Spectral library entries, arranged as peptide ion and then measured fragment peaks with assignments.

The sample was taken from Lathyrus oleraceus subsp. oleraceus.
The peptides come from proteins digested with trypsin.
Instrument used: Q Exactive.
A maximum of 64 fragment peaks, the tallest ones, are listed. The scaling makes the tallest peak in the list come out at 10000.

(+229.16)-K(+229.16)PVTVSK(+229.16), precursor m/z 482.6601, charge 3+
x=253.2484 y=10000 / x=255.2536 y=9287 / x=230.1700 y=7520 [whole tag] / x=257.2609 y=6606 / x=259.2658 y=5557
x=559.4321 y=5459 [a1] / x=1445.9646 y=4058 [precursor] / x=859.5443 y=3555 [y6] / x=587.4274 y=2759 [b1] / x=463.3073 y=2742 [y2]
x=755.5544 y=2131 [a3] / x=663.4228 y=2050 [y4] / x=1290.8425 y=1937 / x=884.5951 y=1790 [b4] / x=1288.8378 y=1608
x=856.6005 y=1427 [a4] / x=562.3763 y=1348 [y3] / x=783.5518 y=1188 [b3] / x=432.3116 y=1180 / x=376.2752 y=1163 [y1]
x=430.3010 y=955 / x=247.1966 y=935 / x=169.1334 y=819 / x=1216.8075 y=678 / x=983.6613 y=606 [b5]
x=1129.7139 y=544 / x=298.1758 y=539 [PVT internal] / x=955.6718 y=523 [a5] / x=433.3096 y=484 / x=197.1284 y=462
x=866.5895 y=443 [b4-H2O] / x=188.1597 y=441 / x=1087.7175 y=437 / x=644.4213 y=418 / x=762.4926 y=406 [y5]
x=186.1530 y=404 / x=173.1494 y=399 / x=1135.7310 y=367 / x=684.4797 y=345 [b2] / x=351.3113 y=317
x=280.1659 y=311 [PVT-H2O internal] / x=1070.6904 y=305 [b6] / x=900.6287 y=277 / x=809.6218 y=260 / x=617.3696 y=256
x=313.2438 y=254 / x=311.2352 y=244 / x=173.1285 y=244 / x=400.2756 y=243 / x=331.2539 y=237
x=1137.7275 y=234 / x=110.0714 y=217 / x=420.7889 y=216 / x=229.1667 y=211 / x=317.2549 y=207
x=705.4273 y=207 / x=175.1188 y=203 / x=828.5432 y=200 / x=841.5375 y=199 [y6-H2O] / x=702.4162 y=194
x=308.1911 y=193 / x=372.2441 y=182 / x=175.1563 y=182 / x=279.7186 y=181
Confidence in the match: confident, 99%

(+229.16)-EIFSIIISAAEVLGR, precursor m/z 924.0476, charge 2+
x=253.2479 y=10000 / x=255.2546 y=8643 / x=230.1701 y=8066 [whole tag] / x=257.2609 y=6899 / x=259.2687 y=6670
x=359.2123 y=5566 [b1] / x=120.0809 y=3757 [immonium F] / x=331.2173 y=3491 [a1] / x=706.3976 y=2966 [b4] / x=1847.0807 y=2878 [precursor]
x=819.4812 y=2494 [b5] / x=472.2959 y=2477 [b2] / x=932.5667 y=2417 [b6] / x=376.2748 y=2325 / x=444.2998 y=2111
x=619.3647 y=1927 [b3] / x=175.1188 y=1843 [y1] / x=136.0756 y=1812 / x=1375.7961 y=1704 [y13] / x=1692.9659 y=1284
x=704.4559 y=1262 / x=110.0713 y=1213 / x=1228.7230 y=1201 [y12] / x=591.3671 y=909 [a3] / x=688.3857 y=899 [b4-H2O]
x=248.1806 y=886 / x=915.5290 y=875 [y9] / x=1828.5377 y=870 / x=1488.8771 y=843 [y14] / x=1694.6543 y=827
x=158.0922 y=795 [y1-NH3] / x=226.1184 y=750 / x=801.4709 y=737 [b5-H2O] / x=1300.3577 y=716 / x=1688.9417 y=705
x=791.4825 y=670 [a5] / x=201.1231 y=656 / x=1420.9889 y=630 / x=461.2761 y=625 [IFSI internal] / x=1488.3988 y=615
x=345.2235 y=613 [y3] / x=1104.5909 y=603 / x=1095.5432 y=589 / x=530.8060 y=580 / x=1028.6117 y=571 [y10]
x=300.1555 y=540 [AEV internal] / x=330.1811 y=539 / x=678.4026 y=505 [a4] / x=173.1495 y=499 / x=186.1529 y=499
x=159.0762 y=483 / x=215.1139 y=475 [y2-NH3] / x=358.2095 y=456 [y7 2+] / x=185.1651 y=446 / x=188.1595 y=441
x=296.1964 y=438 / x=197.1287 y=433 / x=359.1558 y=413 [SAAE internal] / x=232.1412 y=413 [y2] / x=115.0867 y=411
x=217.0824 y=404 / x=169.1338 y=403 / x=254.1498 y=398 / x=215.1388 y=391
Confidence in the match: confident, 99%

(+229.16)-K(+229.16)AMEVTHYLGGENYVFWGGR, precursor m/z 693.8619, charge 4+
x=1118.6702 y=10000 [b6] / x=253.2493 y=6724 / x=110.0716 y=6309 [immonium H] / x=1100.6538 y=5566 [b6-H2O] / x=255.2552 y=5532
x=136.0757 y=5352 [immonium Y] / x=1255.7242 y=4719 [b7] / x=257.2628 y=3967 / x=230.1701 y=3909 [whole tag] / x=1017.6157 y=3564 [b5]
x=259.2672 y=3462 / x=459.7787 y=3462 [b4 2+] / x=376.2756 y=2450 / x=686.4020 y=2383 / x=1227.7308 y=2335 [a7]
x=622.3103 y=2052 [y5] / x=1237.7189 y=1705 [b7-H2O] / x=789.4160 y=1699 / x=489.3590 y=1608 / x=744.4240 y=1572
x=721.3754 y=1556 [y6] / x=716.4276 y=1542 / x=1016.5383 y=1456 / x=120.0809 y=1400 [immonium F] / x=248.1810 y=1321
x=771.4014 y=1265 / x=723.4607 y=1097 / x=560.3971 y=1068 / x=445.7812 y=949 / x=175.1191 y=920 [y1]
x=1694.6011 y=837 / x=471.3126 y=812 / x=528.3347 y=805 / x=585.3560 y=769 / x=395.2565 y=768 [b3 2+]
x=289.1612 y=744 [y3] / x=317.1753 y=737 / x=475.2414 y=732 [y4] / x=902.4957 y=729 / x=235.1192 y=721
x=884.4435 y=714 [y7] / x=710.3985 y=703 / x=918.5421 y=694 [b4] / x=249.1599 y=688 / x=2162.6965 y=679
x=358.2288 y=657 / x=508.8123 y=640 / x=369.2113 y=627 / x=1390.7850 y=627 / x=458.2141 y=586 [y4-NH3]
x=158.0924 y=572 [y1-NH3] / x=545.8376 y=568 / x=668.3912 y=568 / x=550.3299 y=567 / x=1241.5754 y=561 [y11]
x=451.7522 y=545 / x=755.4215 y=545 / x=214.1185 y=541 / x=228.1346 y=527 [LGG internal] / x=1400.4939 y=511
x=1354.6329 y=510 / x=695.9011 y=498 / x=1431.8361 y=470 / x=658.4061 y=464
Confidence in the match: confident, 99%

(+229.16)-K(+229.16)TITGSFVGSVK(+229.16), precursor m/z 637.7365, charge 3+
x=253.2488 y=10000 / x=255.2526 y=8550 / x=257.2607 y=5552 / x=230.1701 y=4463 [whole tag] / x=259.2674 y=3311
x=1046.6604 y=2876 [b6] / x=619.3986 y=2537 [y4] / x=1018.6663 y=2231 [a6] / x=376.2763 y=2125 [y1] / x=1911.1696 y=2045
x=959.6269 y=2039 [b5] / x=1165.7351 y=1682 / x=773.5607 y=1633 [a3] / x=660.4732 y=1120 [a2] / x=688.4746 y=998 [b2]
x=120.0808 y=793 [immonium F] / x=248.1805 y=744 / x=902.6094 y=685 [b4] / x=718.4653 y=635 [y5] / x=1779.6682 y=551
x=110.0715 y=527 / x=175.1192 y=486 / x=597.3697 y=486 [b7 2+] / x=475.3419 y=480 [y2] / x=186.1531 y=439
x=437.8103 y=415 / x=343.2543 y=413 / x=1416.5112 y=411 / x=1658.2354 y=394 / x=247.1967 y=393
x=879.0336 y=362 / x=641.4141 y=357 / x=273.2127 y=355 / x=865.5341 y=334 [y6] / x=741.6683 y=322
x=500.2485 y=305 / x=433.3109 y=302 / x=280.2196 y=296 / x=401.2839 y=284 [b3 2+] / x=188.1595 y=282
x=173.1498 y=278 / x=588.8648 y=277 / x=322.7268 y=260 / x=294.2162 y=259 [b1 2+] / x=315.2586 y=251
x=562.3755 y=251 [y3] / x=207.1133 y=223 / x=462.6924 y=223 / x=452.3101 y=220 / x=479.8160 y=216
x=255.1454 y=208 / x=441.3133 y=202 / x=176.1600 y=198 / x=313.2430 y=193 / x=136.0761 y=190
x=294.1984 y=188 / x=229.1673 y=170 / x=222.1571 y=162 / x=177.5841 y=160 / x=245.2467 y=156
x=184.6336 y=151 / x=184.5809 y=150 / x=152.1794 y=147 / x=179.9321 y=130
Confidence in the match: confident, 99%